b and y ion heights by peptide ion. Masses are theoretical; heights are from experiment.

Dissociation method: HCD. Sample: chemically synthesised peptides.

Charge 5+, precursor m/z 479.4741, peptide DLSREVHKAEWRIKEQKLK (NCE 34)
147.113 | 100 "y1"
229.118 | 12 "b2"
260.197 | 51 "y2"
301.151 | 10 "b5^2+"
388.292 | 10 "y3"
410.256 | 65 "y9^3+"
419.214 | 10 "b7^2+"
453.270 | 20 "y10^3+"
472.251 | 33 "b4"
476.949 | 16 "y11^3+"
483.262 | 43 "b8^2+"
518.780 | 20 "b9^2+"
519.647 | 22 "y12^3+"
565.334 | 53 "y13^3+"
583.302 | 31 "b10^2+"
598.356 | 12 "y14^3+"
601.294 | 67 "b5"
614.880 | 22 "y9^2+"
679.401 | 22 "y10^2+"
700.362 | 59 "b6"
712.055 | 10 "b17^3+"
714.920 | 51 "y11^2+"
778.967 | 14 "y12^2+"
837.421 | 27 "b7"

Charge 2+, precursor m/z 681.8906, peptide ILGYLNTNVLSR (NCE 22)
175.119 | 7 "y1"
227.175 | 100 "b2"
262.151 | 26 "y2"
284.197 | 39 "b3"
375.235 | 26 "y3"
447.260 | 61 "b4"
458.764 | 8 "y8^2+"
474.303 | 9 "y4"
540.296 | 8 "y9^2+"
560.344 | 22 "b5"
568.807 | 46 "y10^2+"
588.346 | 18 "y5"
625.349 | 58 "y11^2+"
674.387 | 8 "b6"
689.394 | 30 "y6"
775.435 | 3 "b7"
803.437 | 77 "y7"
889.478 | 1 "b8"
916.521 | 62 "y8"
988.546 | 5 "b9"
1079.584 | 11 "y9"
1101.630 | 4 "b10"
1136.606 | 90 "y10"
1249.690 | 4 "y11"

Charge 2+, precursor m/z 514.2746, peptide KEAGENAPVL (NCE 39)
132.102 | 31 "y1"
231.170 | 7 "y2"
258.145 | 3 "b2"
315.148 | 5 "b6^2+"
328.223 | 16 "y3"
329.182 | 7 "b3"
350.667 | 6 "b7^2+"
386.203 | 2 "b4"
399.193 | 1 "b8^2+"
515.246 | 15 "b5"
629.289 | 46 "b6"
700.326 | 100 "b7"
797.379 | 3 "b8"
896.447 | 7 "b9"

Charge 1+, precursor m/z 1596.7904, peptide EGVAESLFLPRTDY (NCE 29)
486.219 | 3 "b5"
573.251 | 3 "b6"
651.310 | 22 "y5"
686.336 | 5 "b7"
764.394 | 7 "y6"
833.404 | 10 "b8"
911.462 | 6 "y7"
946.488 | 8 "b9"
1024.546 | 6 "y8"
1111.578 | 50 "y9"
1199.642 | 8 "b11"
1300.690 | 5 "b12"
1311.658 | 3 "y11"
1410.726 | 3 "y12"
1415.717 | 100 "b13"
1467.748 | 32 "y13"

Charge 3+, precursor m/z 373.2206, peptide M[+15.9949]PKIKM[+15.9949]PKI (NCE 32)
132.102 | 76 "y1"
245.095 | 16 "b2"
260.197 | 64 "y2"
316.694 | 11 "y5^2+"
357.250 | 100 "y3"
373.190 | 43 "b3"
373.236 | 27 "y6^2+"
437.283 | 21 "y7^2+"
485.810 | 36 "y8^2+"
486.274 | 13 "b4"
504.285 | 23 "y4"
614.369 | 32 "b5"
632.380 | 51 "y5"
745.464 | 19 "y6"
873.559 | 14 "y7"

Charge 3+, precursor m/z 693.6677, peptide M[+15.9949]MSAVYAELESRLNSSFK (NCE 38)
147.113 | 100 "y1"
279.083 | 36 "b2"
294.181 | 33 "y2"
366.115 | 17 "b3"
381.213 | 13 "y3"
437.152 | 7 "b4"
468.245 | 17 "y4"
582.288 | 15 "y5"
655.341 | 15 "y11^2+"
690.859 | 23 "y12^2+"
695.372 | 11 "y6"
772.391 | 41 "y13^2+"
821.925 | 14 "y14^2+"
851.473 | 7 "y7"
857.444 | 7 "y15^2+"
900.960 | 7 "y16^2+"
938.505 | 40 "y8"
1067.548 | 33 "y9"
1180.632 | 30 "y10"
1309.675 | 29 "y11"
1380.712 | 47 "y12"
1543.775 | 23 "y13"

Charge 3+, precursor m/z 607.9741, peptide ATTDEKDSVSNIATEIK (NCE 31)
147.113 | 14 "y1"
173.092 | 30 "b2"
260.197 | 24 "y2"
337.708 | 1 "y6^2+"
389.167 | 3 "b4"
389.239 | 6 "y3"
424.685 | 2 "b8^2+"
474.219 | 1 "b9^2+"
490.287 | 32 "y4"
517.735 | 1 "b10^2+"
518.209 | 3 "b5"
561.324 | 100 "y5"
574.757 | 2 "b11^2+"
631.299 | 4 "b12^2+"
646.304 | 4 "b6"
652.856 | 11 "y12^2+"
674.408 | 26 "y6"
717.378 | 13 "y13^2+"
761.331 | 5 "b7"
774.891 | 14 "y14^2+"
788.451 | 24 "y7"
825.415 | 47 "y15^2+"
848.363 | 22 "b8"
875.483 | 46 "y8"
875.939 | 6 "y16^2+"
947.432 | 10 "b9"
974.552 | 4 "y9"
1034.464 | 5 "b10"
1061.584 | 5 "y10"
1148.507 | 13 "b11"
1176.611 | 8 "y11"

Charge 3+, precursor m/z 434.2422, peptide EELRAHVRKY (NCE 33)
182.081 | 15 "y1"
259.092 | 5 "b2"
283.176 | 5 "y4^2+"
310.176 | 8 "y2"
351.706 | 10 "y5^2+"
387.224 | 7 "y6^2+"
465.275 | 28 "y7^2+"
466.277 | 32 "y3"
496.275 | 41 "b8^2+"
521.817 | 100 "y8^2+"
528.278 | 7 "b4"
560.323 | 73 "b9^2+"
565.346 | 80 "y4"
586.338 | 69 "y9^2+"
702.405 | 18 "y5"
736.374 | 4 "b6"
773.442 | 13 "y6"

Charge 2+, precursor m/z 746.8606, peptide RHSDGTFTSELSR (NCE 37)
175.119 | 60 "y1"
262.151 | 12 "y2"
375.235 | 31 "y3"
496.226 | 100 "b4"
559.747 | 6 "b10^2+"
591.310 | 8 "y5"
654.295 | 8 "b6"
659.805 | 10 "b12^2+"
668.810 | 11 "y12^2+"
692.357 | 7 "y6"
801.364 | 12 "b7"
839.426 | 7 "y7"
989.444 | 8 "b9"
997.495 | 90 "y9"
1112.522 | 15 "y10"
1118.486 | 32 "b10"
1199.554 | 39 "y11"
1318.602 | 7 "b12"
1336.613 | 27 "y12"

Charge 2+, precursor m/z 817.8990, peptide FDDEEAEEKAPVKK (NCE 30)
147.113 | 32 "y1"
263.103 | 25 "b2"
275.208 | 77 "y2"
378.130 | 54 "b3"
471.329 | 100 "y4"
507.172 | 29 "b4"
542.366 | 49 "y5"
564.817 | 17 "y10^2+"
629.338 | 34 "y11^2+"
636.215 | 24 "b5"
670.461 | 38 "y6"
686.851 | 88 "y12^2+"
707.252 | 17 "b6"
744.365 | 39 "y13^2+"
744.846 | 23 "b13^2+"
799.504 | 40 "y7"
928.546 | 53 "y8"
965.337 | 17 "b8"
999.583 | 90 "y9"
1128.626 | 41 "y10"
1164.469 | 63 "b10"
1257.668 | 10 "y11"
1360.590 | 43 "b12"
1372.695 | 13 "y12"